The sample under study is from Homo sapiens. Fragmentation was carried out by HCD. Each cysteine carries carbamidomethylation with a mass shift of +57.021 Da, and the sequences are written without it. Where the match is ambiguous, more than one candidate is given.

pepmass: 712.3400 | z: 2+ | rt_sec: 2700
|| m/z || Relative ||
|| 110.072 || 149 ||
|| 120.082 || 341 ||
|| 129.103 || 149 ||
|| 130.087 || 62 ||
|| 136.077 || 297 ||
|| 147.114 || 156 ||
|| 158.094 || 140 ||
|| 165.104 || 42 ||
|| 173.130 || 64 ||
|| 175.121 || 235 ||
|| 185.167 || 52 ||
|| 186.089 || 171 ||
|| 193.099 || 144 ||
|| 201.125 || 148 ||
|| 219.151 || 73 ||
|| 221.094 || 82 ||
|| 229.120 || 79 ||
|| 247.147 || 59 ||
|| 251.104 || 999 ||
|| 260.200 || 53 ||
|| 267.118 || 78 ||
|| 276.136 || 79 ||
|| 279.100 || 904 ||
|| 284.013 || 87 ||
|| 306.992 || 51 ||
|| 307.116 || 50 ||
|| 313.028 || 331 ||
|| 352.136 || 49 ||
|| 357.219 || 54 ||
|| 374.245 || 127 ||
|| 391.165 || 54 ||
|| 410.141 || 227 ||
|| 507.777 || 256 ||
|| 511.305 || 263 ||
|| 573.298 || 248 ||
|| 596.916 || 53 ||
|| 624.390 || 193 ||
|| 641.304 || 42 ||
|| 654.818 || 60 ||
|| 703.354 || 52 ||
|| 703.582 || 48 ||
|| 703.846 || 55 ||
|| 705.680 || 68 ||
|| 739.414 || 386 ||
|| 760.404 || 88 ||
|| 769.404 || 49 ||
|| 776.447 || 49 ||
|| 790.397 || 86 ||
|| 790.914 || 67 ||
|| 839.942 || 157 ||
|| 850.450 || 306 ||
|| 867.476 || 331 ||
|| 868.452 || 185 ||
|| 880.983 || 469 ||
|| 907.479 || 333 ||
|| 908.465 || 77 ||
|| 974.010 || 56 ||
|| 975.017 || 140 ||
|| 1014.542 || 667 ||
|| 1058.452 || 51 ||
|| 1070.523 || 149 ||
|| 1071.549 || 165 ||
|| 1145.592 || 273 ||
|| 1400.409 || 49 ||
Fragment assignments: 251.104 (a2), 279.100 (b2), 1014.542 (y8), 739.414 (y6), 120.082 (F immonium), 867.476 (y7), 850.450 (y7-NH3), 136.077 (Y immonium), 1145.592 (y9), 511.305 (y4), 507.777 (y8++), 573.298 (y9++), 410.141 (b3), 624.390 (y5), 147.114 (y1), 129.103 (y1-H2O), 110.072 (H immonium), 201.125 (int. DL-CO), 374.245 (y3), 229.120 (int. DL), 276.136 (int. FQ), 130.087 (y1-NH3), 357.219 (y3-NH3), 391.165 (int. FQD), 260.200 (y2)
Top candidate: DYMFQDLHNLK, 99%
Mods: none | Formula: C64H94N16O19S | Precursor error: +3.7 ppm | Cleavages seen: 9 of 10 | Source protein: Leucine-rich repeat and immunoglobulin-like domain-containing nogo receptor-interacting protein 2 (LINGO2, Q7L985) | Residues: 146-156 | Neutral mass: 1422.665 Da | Stretches of unproven order: D1-Y2